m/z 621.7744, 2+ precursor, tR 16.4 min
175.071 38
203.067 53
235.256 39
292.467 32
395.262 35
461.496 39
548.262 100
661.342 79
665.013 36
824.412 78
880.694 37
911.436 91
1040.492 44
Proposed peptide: SDESYLNMQR 99%
PTMs: none; Elemental formula: C50H79N15O20S; Calculated mass: 1241.5347 Da; Error: -0.3 ppm; Matched intensity: 69%; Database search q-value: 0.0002; From protein: Biotin carboxylase (accC, A0A4P9C605); Taxon: Eubacterium maltosivorans; Observed mass: 1241.534 Da; Order not fixed by the main ion series: S1-D2, N7-R10
Peaks accounted for: 175.071 -> a2, 203.067 -> b2, 548.262 -> y4, 661.342 -> y5, 824.412 -> y6, 911.436 -> y7, 1040.492 -> y8

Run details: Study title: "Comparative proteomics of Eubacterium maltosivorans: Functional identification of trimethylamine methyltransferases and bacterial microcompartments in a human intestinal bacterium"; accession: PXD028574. Biological source: Eubacterium maltosivorans. Recorded for this sample: material: cells; medium: basal medium with 2.5 g/L peptone and 2.5 g/L yeast extract; time: late exponential phase. Enzyme used for proteolysis: trypsin. Fragmentation was carried out by HCD, with Orbitrap Exploris 480 as the instrument.